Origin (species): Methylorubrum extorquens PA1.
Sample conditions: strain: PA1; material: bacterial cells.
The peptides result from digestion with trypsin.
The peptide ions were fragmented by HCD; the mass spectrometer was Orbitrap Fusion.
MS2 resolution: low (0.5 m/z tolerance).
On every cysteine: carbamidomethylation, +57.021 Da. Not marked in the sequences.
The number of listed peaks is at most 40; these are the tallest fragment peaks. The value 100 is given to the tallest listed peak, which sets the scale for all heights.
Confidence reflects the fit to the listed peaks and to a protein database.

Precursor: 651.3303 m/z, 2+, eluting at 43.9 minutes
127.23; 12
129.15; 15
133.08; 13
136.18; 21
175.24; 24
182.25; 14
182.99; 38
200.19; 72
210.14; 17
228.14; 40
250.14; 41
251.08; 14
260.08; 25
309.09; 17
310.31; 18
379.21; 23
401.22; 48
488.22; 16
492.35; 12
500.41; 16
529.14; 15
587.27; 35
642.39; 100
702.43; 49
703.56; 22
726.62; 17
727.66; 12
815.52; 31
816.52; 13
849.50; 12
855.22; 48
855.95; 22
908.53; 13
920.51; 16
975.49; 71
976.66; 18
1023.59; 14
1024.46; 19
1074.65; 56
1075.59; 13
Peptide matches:
- QVVCIDSVPER	0.99
Modifications: only the fixed ones
Chemical formula: C54H92N16O19S
Calculated monoisotopic mass: 1300.6445 Da
Precursor mass error: +1.2 ppm
Share of listed intensity explained: 62%
Peak assignments:
- y1, 175.24
- y3, 401.22
- y4, 500.41
- y5, 587.27
- y6, 702.43
- y7, 815.52
- y8, 975.49
- y8^2, 488.22
- y9, 1074.65
- b2, 228.14
- b2-H2O, 210.14
- b3-H2O, 309.09
- b3-NH3, 310.31
- a2, 200.19
- prec-H2O^2, 642.39
- y6 iso1, 703.56
- y7 iso1, 816.52
- y8 iso1, 976.66
- y9 iso1, 1075.59